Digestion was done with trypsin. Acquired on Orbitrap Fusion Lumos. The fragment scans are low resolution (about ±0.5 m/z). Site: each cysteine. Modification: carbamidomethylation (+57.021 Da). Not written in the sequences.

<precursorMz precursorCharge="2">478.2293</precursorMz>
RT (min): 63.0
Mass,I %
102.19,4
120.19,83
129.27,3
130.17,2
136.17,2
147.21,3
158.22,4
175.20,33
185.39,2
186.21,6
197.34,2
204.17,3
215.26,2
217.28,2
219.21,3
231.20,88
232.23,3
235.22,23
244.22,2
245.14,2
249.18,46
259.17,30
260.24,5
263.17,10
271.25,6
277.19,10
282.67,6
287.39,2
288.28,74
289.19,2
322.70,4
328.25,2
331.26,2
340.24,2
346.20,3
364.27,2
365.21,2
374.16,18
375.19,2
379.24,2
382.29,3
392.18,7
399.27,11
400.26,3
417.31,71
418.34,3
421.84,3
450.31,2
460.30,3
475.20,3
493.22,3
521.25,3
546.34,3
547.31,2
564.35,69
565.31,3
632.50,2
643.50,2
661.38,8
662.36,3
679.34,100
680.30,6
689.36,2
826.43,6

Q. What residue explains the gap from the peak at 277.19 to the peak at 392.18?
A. Here the gap is 114.99, a match for aspartate (D) with its residue mass of 115.03.

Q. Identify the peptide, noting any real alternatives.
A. {"EFDFEIR": 0.99}

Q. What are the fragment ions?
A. a1 at 102.19, F immonium at 120.19, y1-NH3 at 158.22, y1 at 175.20, a2 at 249.18, b2-H2O at 259.17, y2-NH3 at 271.25, b2 at 277.19, y4(2+) at 282.67, y2 at 288.28, a3 at 364.27, b3-H2O at 374.16, b3-H2O 13C at 375.19, b3 at 392.18, y3-H2O at 399.27, y3 at 417.31, y3 13C at 418.34, b4-H2O at 521.25, y4-H2O at 546.34, y4 at 564.35, y4 13C at 565.31, y5-H2O at 661.38, y5 at 679.34, y5 13C at 680.30, y6 at 826.43

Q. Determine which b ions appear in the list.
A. b2 and b3.

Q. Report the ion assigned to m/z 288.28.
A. At m/z 288.28: y2, corresponding to the last 2 residues (IR), charge 1+.